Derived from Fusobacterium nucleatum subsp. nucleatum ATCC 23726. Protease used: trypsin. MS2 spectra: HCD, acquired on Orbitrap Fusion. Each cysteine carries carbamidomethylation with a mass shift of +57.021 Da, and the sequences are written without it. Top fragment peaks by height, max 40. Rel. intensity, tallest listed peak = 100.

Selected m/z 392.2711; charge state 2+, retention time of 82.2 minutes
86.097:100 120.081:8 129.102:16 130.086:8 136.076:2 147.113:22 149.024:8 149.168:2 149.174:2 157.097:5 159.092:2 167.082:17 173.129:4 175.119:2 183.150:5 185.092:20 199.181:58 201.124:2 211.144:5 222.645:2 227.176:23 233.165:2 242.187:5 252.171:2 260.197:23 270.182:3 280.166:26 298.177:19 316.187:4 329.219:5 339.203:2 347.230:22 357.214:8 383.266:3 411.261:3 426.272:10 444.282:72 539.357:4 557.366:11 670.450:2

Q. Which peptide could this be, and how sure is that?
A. ILIPSLK
ID confidence: near certain, 99%
Competing matches: none found

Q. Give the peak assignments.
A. 86.097 is imm(L/I) | 129.102 is y1-18 | 130.086 is y1-17 | 147.113 is y1 | 157.097 is internal-PS-28 | 167.082 is internal-PS-18 | 173.129 is internal-SL-28 | 183.150 is internal-IP-28 | 185.092 is internal-PS | 199.181 is a2 | 201.124 is internal-SL | 211.144 is internal-IP | 222.645 is y4^2 | 227.176 is b2 | 242.187 is y2-18 | 260.197 is y2 | 270.182 is y5-18^2 | 280.166 is internal-IPS-18 | 298.177 is internal-IPS | 329.219 is y3-18 | 347.230 is y3 | 383.266 is prec-18^2 | 411.261 is internal-LIPS | 426.272 is y4-18 | 444.282 is y4 | 539.357 is y5-18 | 557.366 is y5 | 670.450 is y6

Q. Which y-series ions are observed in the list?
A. y1, y2, y3, y4, y5 and y6.